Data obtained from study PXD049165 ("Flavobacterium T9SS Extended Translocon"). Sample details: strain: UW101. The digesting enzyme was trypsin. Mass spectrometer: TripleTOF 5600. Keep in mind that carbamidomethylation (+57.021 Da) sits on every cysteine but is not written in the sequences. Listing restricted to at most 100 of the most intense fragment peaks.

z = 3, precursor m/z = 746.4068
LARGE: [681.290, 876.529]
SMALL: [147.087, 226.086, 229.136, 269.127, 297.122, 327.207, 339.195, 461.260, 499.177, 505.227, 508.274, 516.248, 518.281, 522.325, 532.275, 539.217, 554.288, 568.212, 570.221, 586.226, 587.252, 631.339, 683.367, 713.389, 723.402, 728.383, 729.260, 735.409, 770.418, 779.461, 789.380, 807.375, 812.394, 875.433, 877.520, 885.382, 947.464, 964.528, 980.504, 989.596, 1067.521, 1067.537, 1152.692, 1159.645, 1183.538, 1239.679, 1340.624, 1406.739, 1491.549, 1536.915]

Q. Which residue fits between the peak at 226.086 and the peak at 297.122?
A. The difference is 71.036, which corresponds to alanine (A), residue mass 71.037.

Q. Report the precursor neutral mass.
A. 2236.199 Da = 3 × (m/z − 1.00728).

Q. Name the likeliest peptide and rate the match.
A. (-17.03)-QNASDSIISVSYLPSGIYIVK
Confidence: 0.99
Not ruled out: -

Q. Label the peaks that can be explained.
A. 522.325 is y4, 779.461 is y7 +SGI, 876.529 is y8 +P, 989.596 is y9 +L, 1152.692 is y10 +Y, 1239.679 is y11 +S, 713.389 is y13++ +SV, 226.086 is b2 +(-17.03)-QN, 297.122 is b3 +A, 499.177 is b5 +SD, 586.226 is b6 +S, 812.394 is b8 +II, 568.212 is b6-H2O, 681.290 is b7-H2O, 980.504 is b10-H2O, 1067.521 is b11-H2O, 269.127 is a3, 631.339 is int PSGIYI, 877.520 is y8 M+1

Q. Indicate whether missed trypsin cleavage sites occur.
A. No missed cleavages.

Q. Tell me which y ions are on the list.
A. y4, y7, y8, y9, y10, y11 and y13.